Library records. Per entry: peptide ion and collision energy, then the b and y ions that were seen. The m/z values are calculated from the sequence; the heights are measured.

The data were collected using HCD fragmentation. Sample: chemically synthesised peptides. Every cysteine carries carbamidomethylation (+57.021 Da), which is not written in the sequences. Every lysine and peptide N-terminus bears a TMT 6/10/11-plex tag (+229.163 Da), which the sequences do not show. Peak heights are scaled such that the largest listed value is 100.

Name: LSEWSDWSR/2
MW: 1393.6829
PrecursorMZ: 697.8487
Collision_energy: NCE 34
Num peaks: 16
175.119 22 y1
262.151 3 y2
343.254 19 b1
430.286 7 b2
448.230 100 y3
559.329 19 b3
563.257 2 y4
650.289 4 y5
745.408 7 b4
832.440 7 b5
836.369 13 y6
947.467 79 b6
965.411 4 y7
1052.443 16 y8
1133.547 5 b7
1220.578 7 b8

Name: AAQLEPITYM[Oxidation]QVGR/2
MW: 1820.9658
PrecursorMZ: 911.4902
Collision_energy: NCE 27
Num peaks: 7
301.207 38 b1
372.244 38 b2
500.303 50 b3
613.387 38 b4
742.430 100 b5
952.567 12 b7
1080.551 25 y9

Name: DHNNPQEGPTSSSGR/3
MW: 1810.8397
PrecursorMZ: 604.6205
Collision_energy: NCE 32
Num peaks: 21
298.653 24 b3²⁺
345.197 11 b1
346.172 15 y7²⁺
355.675 100 b4²⁺
404.201 42 b5²⁺
406.204 5 y4
468.230 34 b6²⁺
482.256 16 b2
493.237 13 y5
532.752 17 b7²⁺
551.760 56 y11²⁺
561.262 14 b8²⁺
594.284 14 y6
596.299 22 b3
691.337 39 y7
710.342 82 b4
748.358 100 y8
877.401 80 y9
935.453 5 b6
1005.460 13 y10
1102.512 24 y11

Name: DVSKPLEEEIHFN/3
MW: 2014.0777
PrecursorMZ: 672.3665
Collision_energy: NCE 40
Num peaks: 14
133.061 12 y1
280.129 12 y2
345.197 18 b1
417.188 11 y3
444.266 9 b2
444.781 43 b4²⁺
493.308 3 b5²⁺
531.298 4 b3
549.850 15 b6²⁺
614.371 32 b7²⁺
678.892 53 b8²⁺
743.414 100 b9²⁺
799.956 13 b10²⁺
888.555 3 b4

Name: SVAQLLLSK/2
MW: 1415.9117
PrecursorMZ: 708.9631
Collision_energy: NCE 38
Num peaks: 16
317.202 71 b1
376.276 69 y1
416.271 64 b2
463.308 76 y2
487.308 59 b3
576.392 78 y3
615.366 100 b4
689.476 66 y4
728.450 85 b5
802.560 38 y5
841.534 74 b6
930.619 25 y6
954.619 39 b7
1001.656 40 y7
1041.651 16 b8
1100.724 15 y8

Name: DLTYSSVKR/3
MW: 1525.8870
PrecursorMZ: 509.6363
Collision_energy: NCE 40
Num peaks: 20
175.119 96 y1
266.692 3 y2²⁺
316.226 5 y3²⁺
345.197 81 b1
359.742 7 y4²⁺
403.258 7 y5²⁺
458.281 58 b2
484.790 10 y6²⁺
535.314 16 y7²⁺
559.329 100 b3
591.856 56 y8²⁺
676.895 37 b8²⁺
718.477 6 y4
722.392 28 b4
805.509 15 y5
809.424 19 b5
896.456 21 b6
968.573 16 y6
995.525 7 b7
1069.620 11 y7